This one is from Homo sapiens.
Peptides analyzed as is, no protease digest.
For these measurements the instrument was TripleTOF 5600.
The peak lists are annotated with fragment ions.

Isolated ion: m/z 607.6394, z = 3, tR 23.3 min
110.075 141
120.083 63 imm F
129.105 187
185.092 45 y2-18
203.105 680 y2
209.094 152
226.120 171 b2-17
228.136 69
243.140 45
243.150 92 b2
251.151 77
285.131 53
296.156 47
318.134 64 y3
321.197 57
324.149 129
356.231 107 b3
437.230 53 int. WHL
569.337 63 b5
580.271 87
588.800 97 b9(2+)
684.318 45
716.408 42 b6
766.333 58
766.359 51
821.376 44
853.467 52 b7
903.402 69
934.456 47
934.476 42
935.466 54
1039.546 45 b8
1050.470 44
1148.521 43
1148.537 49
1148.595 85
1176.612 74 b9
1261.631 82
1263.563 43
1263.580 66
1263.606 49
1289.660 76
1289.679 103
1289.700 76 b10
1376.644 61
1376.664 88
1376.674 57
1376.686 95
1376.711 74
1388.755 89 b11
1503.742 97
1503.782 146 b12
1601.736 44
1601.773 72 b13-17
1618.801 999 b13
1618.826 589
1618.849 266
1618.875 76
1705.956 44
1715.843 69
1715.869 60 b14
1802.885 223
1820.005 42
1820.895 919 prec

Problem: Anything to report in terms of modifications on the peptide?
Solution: None to report.

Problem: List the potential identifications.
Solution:
* NKLNVFHWHLVDDPS (confidence 0.99)

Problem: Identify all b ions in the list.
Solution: b2, b3, b5, b6, b7, b8, b9, b10, b11, b12, b13 and b14.

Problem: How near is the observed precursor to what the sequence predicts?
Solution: The m/z should be 607.6408 in theory, so the error is -2.3 ppm.

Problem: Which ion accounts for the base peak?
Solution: m/z 1618.801 represents b13, namely the first 13 residues (NKLNVFHWHLVDD), charge 1+.

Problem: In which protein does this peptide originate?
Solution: Beta-hexosaminidase subunit alpha (HEXA, P06865), residues 196 to 210.